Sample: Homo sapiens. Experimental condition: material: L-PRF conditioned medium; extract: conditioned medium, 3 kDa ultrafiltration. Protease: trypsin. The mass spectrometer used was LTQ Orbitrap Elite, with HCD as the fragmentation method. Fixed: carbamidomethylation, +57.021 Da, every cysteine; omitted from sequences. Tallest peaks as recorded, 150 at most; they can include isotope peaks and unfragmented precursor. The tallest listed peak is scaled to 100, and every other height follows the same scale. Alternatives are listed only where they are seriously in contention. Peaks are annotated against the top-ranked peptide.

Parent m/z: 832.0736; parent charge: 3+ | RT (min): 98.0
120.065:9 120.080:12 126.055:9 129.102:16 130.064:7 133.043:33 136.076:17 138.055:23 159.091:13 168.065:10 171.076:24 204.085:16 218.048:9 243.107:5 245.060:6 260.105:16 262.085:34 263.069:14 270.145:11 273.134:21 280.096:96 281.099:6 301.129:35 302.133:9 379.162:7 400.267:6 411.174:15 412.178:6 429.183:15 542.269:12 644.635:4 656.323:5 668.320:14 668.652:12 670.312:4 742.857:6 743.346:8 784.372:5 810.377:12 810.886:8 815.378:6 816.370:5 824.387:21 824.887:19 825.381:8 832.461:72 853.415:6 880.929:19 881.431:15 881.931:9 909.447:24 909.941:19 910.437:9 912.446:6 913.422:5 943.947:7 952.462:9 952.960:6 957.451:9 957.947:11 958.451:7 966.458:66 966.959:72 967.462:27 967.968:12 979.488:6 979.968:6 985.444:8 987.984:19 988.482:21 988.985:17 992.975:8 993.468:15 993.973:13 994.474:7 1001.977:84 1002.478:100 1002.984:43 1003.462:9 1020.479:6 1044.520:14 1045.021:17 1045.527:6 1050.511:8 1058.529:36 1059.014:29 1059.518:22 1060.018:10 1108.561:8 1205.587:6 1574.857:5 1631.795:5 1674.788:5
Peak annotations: 120.065 -> y1+ | 280.096 -> y2+ | 379.162 -> y3+ | 301.129 -> b2+ | 429.183 -> b3+ | 542.269 -> b4+ | 656.323 -> b5+ | 784.372 -> b6+ | 912.446 -> b7+ | 742.857 -> b11++ | 824.387 -> b12++ | 880.929 -> b13++ | 909.447 -> b14++ | 966.458 -> b15++ | 1001.977 -> b16++ | 1058.529 -> b17++ | 262.085 -> y2-H2O+ | 993.468 -> y9-NH3+ | 411.174 -> b3-H2O+ | 815.378 -> b12-H2O++ | 957.451 -> b15-H2O++ | 992.975 -> b16-H2O++ | 273.134 -> a2+ | 243.107 -> internal-NQ | 260.105 -> internal-VC | 133.043 -> immonium C(cam) | 136.076 -> immonium Y | 159.091 -> immonium W | 281.099 -> y2+ isotope | 302.133 -> b2+ isotope | 412.178 -> b3-H2O+ isotope | 824.887 -> b12++ isotope | 825.381 -> b12++ 2nd isotope | 881.431 -> b13++ isotope | 881.931 -> b13++ 2nd isotope | 909.941 -> b14++ isotope | 910.437 -> b14++ 2nd isotope | 957.947 -> b15-H2O++ isotope | 958.451 -> b15-H2O++ 2nd isotope | 966.959 -> b15++ isotope | 967.462 -> b15++ 2nd isotope | 967.968 -> b15++ 3rd isotope | 994.474 -> y9-NH3+ isotope | 1002.478 -> b16++ isotope | 1002.984 -> b16++ 2nd isotope
Hits:
#1 HYQINQQWERTYLGNALVCT - almost certain
Modified residues: only the fixed ones
Elemental formula: C110H164N32O33S
Calculated monoisotopic mass: 2493.1859 Da
Precursor mass error: +5.2 ppm
Protein match: Fibronectin (FN1, P02751)
Residues: 58-77
Species: Homo sapiens
Stretches of unproven order: H1-Y2, W8-T11